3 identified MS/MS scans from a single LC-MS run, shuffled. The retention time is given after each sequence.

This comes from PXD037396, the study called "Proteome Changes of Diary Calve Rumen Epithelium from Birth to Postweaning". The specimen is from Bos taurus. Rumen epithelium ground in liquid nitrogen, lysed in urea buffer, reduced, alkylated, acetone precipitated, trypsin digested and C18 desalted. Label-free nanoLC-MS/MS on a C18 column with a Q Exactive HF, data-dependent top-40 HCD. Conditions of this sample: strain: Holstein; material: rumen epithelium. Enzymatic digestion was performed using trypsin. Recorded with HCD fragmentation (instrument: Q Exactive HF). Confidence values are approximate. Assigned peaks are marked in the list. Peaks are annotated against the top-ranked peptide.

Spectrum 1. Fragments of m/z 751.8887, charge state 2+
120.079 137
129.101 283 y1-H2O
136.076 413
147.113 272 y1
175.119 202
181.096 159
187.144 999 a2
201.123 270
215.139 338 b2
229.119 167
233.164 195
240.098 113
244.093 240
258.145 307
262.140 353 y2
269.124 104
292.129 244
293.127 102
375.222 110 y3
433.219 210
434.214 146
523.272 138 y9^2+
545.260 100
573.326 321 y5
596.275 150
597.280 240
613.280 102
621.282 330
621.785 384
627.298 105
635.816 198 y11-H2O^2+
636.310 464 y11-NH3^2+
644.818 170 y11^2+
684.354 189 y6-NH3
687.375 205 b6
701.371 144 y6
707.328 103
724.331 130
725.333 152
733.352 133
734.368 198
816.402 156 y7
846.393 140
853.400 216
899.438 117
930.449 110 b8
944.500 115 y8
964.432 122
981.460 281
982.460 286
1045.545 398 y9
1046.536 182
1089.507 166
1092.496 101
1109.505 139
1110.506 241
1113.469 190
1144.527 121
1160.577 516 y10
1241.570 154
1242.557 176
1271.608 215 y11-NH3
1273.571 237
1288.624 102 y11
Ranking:
- TLQN(deam)TKDQPTIDK 0.99
Eluted at 13.3 min

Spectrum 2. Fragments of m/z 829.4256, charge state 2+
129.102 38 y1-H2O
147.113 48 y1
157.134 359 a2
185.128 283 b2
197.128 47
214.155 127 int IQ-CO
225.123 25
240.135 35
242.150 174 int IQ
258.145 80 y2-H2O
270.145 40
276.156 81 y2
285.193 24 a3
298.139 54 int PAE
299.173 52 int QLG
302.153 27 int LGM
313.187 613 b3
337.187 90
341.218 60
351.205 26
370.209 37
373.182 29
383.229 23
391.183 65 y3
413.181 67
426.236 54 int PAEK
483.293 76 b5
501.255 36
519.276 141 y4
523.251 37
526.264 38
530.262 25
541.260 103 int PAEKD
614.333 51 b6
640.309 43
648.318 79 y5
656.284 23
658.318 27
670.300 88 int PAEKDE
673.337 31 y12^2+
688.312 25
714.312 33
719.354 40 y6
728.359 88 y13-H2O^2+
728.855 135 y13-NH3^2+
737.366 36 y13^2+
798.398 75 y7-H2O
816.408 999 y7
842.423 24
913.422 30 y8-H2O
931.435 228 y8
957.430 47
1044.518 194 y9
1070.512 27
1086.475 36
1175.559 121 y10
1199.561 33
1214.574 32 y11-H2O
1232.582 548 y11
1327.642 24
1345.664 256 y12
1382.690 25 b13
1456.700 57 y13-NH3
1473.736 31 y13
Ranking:
- AIQLGMLDPAEKDEK 0.99
Eluted at 49.9 min

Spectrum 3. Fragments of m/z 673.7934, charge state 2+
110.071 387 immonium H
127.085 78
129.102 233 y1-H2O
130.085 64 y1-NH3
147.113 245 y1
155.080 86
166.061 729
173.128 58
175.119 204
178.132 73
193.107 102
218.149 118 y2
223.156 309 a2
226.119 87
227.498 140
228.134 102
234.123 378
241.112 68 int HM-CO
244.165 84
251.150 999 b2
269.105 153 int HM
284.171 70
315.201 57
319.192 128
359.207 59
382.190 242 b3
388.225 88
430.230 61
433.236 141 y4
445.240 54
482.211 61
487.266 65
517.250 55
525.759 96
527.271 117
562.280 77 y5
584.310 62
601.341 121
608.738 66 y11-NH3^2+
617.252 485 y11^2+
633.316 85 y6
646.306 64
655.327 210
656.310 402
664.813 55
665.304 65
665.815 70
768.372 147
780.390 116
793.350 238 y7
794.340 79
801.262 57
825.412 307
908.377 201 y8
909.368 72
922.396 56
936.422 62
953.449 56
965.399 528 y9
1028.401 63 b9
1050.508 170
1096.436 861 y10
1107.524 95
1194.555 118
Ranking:
- IHMGN(deam)C(cam)AENTAK 0.99
Eluted at 10.6 min